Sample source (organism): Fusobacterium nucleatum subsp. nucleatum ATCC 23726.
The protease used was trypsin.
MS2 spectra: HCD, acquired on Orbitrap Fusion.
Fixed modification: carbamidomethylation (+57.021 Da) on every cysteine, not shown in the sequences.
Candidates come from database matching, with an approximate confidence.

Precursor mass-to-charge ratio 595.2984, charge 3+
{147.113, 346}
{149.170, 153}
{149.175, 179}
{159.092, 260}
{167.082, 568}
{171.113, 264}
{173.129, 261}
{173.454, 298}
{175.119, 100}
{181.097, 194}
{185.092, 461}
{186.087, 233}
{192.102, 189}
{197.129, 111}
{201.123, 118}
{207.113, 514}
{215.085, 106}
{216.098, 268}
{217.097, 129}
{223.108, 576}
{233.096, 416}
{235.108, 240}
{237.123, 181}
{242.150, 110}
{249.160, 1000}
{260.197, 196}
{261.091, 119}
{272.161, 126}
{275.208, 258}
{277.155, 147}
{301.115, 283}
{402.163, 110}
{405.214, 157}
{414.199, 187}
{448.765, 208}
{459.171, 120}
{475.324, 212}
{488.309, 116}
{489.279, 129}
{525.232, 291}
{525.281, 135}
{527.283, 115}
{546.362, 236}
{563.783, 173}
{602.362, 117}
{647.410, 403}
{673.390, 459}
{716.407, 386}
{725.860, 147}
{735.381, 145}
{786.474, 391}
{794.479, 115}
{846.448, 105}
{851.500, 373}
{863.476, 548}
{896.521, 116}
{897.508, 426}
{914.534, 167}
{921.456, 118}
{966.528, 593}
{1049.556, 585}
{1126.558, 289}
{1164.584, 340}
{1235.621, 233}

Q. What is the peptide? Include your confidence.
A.
- VAYTNADWFNIRGEK 99%

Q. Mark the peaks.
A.
1049.556: y_8
863.476: y_7
716.407: y_6
147.113: y_1
1164.584: y_9
301.115: int. NAD
171.113: b_2
159.092: immonium W
1235.621: y_10
725.860: y_12^2
525.281: y_8^2
489.279: y_4
602.362: y_5
402.163: int. TNAD
846.448: y_7-17

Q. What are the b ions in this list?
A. b2.